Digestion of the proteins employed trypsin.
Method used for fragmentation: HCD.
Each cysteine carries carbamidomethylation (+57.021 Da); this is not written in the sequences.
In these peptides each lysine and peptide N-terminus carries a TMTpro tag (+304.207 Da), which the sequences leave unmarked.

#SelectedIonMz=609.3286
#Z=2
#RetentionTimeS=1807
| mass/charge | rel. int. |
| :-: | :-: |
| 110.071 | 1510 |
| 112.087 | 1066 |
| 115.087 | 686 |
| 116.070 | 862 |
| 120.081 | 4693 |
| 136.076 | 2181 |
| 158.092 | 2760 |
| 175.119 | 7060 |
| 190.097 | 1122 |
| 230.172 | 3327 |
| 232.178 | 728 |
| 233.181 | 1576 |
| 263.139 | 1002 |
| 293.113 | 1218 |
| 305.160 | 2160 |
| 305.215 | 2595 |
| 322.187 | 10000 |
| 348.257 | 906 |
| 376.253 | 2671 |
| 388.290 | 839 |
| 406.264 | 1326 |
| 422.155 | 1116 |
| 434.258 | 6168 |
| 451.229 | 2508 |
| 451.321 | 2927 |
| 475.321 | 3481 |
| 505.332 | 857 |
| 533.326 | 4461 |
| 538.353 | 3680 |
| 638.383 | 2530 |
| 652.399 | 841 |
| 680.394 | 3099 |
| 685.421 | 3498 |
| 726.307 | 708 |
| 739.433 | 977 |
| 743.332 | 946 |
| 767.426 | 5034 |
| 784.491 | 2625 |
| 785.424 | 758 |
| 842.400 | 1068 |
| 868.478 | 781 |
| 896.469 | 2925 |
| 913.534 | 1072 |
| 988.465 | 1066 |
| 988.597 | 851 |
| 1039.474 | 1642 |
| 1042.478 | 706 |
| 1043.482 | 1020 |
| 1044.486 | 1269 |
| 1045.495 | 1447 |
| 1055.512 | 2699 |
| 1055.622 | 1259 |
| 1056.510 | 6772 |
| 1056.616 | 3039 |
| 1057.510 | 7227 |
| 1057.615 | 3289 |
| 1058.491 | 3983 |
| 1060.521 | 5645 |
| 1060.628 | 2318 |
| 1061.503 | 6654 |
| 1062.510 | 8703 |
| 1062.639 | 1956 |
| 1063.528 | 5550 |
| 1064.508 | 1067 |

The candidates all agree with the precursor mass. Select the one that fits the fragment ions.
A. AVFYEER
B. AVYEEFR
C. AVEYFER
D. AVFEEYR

Option B: AVYEEFR. Matched b and y ions stand at 5 for A, 10 for B, 7 for C and 5 for D.

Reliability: very strong, 99%
Annotated peaks:
| m/z | ion |
|---|---|
| 175.119 | y(1) |
| 322.187 | y(2) |
| 451.229 | y(3) |
| 743.332 | y(5) |
| 842.400 | y(6) |
| 376.253 | b(1) |
| 475.321 | b(2) |
| 638.383 | b(3) |
| 767.426 | b(4) |
| 896.469 | b(5) |
| 158.092 | y(1)-17 |
| 305.160 | y(2)-17 |
| 726.307 | y(5)-17 |
| 348.257 | a(1) |
| 739.433 | a(4) |
| 868.478 | a(5) |
| 422.155 | internal YEE |
| 112.087 | Imm-R-17 |
| 120.081 | Imm-F |
| 136.076 | Imm-Y |
| 305.215 | cleaved tag |